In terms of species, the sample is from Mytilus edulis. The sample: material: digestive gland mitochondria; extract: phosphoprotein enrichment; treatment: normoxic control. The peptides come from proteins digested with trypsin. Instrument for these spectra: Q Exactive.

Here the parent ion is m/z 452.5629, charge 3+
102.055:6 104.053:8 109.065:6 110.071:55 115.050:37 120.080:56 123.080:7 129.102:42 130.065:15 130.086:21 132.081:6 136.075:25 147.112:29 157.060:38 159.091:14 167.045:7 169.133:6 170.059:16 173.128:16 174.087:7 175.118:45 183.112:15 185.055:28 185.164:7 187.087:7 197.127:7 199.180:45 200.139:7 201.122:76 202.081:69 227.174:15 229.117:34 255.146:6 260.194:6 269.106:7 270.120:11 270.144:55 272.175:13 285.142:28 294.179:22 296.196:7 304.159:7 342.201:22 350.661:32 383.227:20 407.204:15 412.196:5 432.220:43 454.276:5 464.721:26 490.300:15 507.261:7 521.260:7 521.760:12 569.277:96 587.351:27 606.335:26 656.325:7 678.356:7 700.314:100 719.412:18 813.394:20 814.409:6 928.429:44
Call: SNLLDIMHQER
How sure: very high, 99%
Also possible: none found
Molecular formula: C56H94N18O19S; Mass error: +0.4 ppm; Explained intensity: 56%; Backbone bonds with an ion: 9 of 10; Order taken from the database: S1-N2
Assigned peaks: 175.118 (y_1 +R), 304.159 (y_2 +E), 432.220 (y_3 +Q), 569.277 (y_4 +H), 285.142 (y_4++), 700.314 (y_5 +M), 350.661 (y_5++), 813.394 (y_6 +I), 407.204 (y_6++), 928.429 (y_7 +D), 464.721 (y_7++), 521.260 (y_8++ +L), 202.081 (b_2 +SN), 185.055 (b_2-NH3), 174.087 (a_2), 199.180 (int(LL-CO)), 201.122 (int(LD-CO)), 227.174 (int(LL)), 229.117 (int(LD)), 269.106 (int(MH)), 342.201 (int(LLD)), 102.055 (imm. E), 104.053 (imm. M), 110.071 (imm. H)